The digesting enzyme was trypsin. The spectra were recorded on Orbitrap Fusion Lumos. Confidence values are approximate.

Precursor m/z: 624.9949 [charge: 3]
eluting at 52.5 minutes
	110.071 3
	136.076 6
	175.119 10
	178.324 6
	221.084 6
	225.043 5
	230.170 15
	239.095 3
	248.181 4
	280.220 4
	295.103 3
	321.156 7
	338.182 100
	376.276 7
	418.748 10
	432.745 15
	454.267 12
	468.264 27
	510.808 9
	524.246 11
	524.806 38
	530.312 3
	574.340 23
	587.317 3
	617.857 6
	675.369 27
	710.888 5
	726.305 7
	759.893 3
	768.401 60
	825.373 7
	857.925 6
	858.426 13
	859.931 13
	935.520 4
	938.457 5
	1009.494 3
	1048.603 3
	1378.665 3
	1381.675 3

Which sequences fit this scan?
(+229.16)-K(+229.16)C(+45.99)QALVSDADYR 99%

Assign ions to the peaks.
{"338.182": "y2", "768.401": "b10^2+", "524.806": "b5^2+", "675.369": "b8^2+", "468.264": "b4^2+", "574.340": "b6^2+", "230.170": "intact tag", "432.745": "b3^2+", "524.246": "y4", "175.119": "y1", "825.373": "y7", "726.305": "y6", "321.156": "y2-NH3", "136.076": "imm. Y", "617.857": "b7^2+", "710.888": "b9^2+", "938.457": "y8", "935.520": "b4", "1048.603": "b5", "759.893": "b10-NH3^2+", "1009.494": "y9"}

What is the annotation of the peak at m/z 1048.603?
m/z 1048.603 is identified as b5, representing the first 5 residues (KCQAL), charge 1+.

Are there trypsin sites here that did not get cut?
1 missed: after K1.